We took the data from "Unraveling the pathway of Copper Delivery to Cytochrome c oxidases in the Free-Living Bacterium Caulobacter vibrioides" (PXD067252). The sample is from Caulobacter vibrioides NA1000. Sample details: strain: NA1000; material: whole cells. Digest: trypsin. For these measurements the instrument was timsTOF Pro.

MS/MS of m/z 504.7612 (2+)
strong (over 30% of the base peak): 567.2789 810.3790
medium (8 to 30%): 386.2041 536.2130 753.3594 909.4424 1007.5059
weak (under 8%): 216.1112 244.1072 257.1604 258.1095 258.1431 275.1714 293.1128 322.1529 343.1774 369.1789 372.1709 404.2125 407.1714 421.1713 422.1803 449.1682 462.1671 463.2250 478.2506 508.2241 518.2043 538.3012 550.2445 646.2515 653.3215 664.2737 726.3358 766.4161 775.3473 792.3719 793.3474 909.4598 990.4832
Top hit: VVGWYEQK
Match confidence: almost certain
Other contenders: nothing close
Calculated monoisotopic mass: 1007.5076 Da
Mass error: +0.2 ppm
Explained intensity: 81%
Cleavages seen: 6 of 7
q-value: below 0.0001
Protein match: GDP-perosamine synthase (per, Q9A9H3)
Position in protein: 257-264
Measured neutral mass: 1007.508 Da
Order not shown by the fragments: Q7-K8
Explained peaks: 275.1714 is y2+ +QK | 404.2125 is y3+ +E | 567.2789 is y4+ +Y | 753.3594 is y5+ +W | 810.3790 is y6+ +G | 909.4424 is y7+ +V | 257.1604 is y2-H2O+ | 258.1431 is y2-NH3+ | 386.2041 is y3-H2O+ | 550.2445 is y4-NH3+ | 792.3719 is y6-H2O+ | 793.3474 is y6-NH3+ | 216.1112 is internal GW-CO | 244.1072 is internal GW | 258.1095 is internal EQ | 293.1128 is internal YE | 343.1774 is internal VGW | 407.1714 is internal GWY | 421.1713 is internal YEQ | 536.2130 is internal GWYE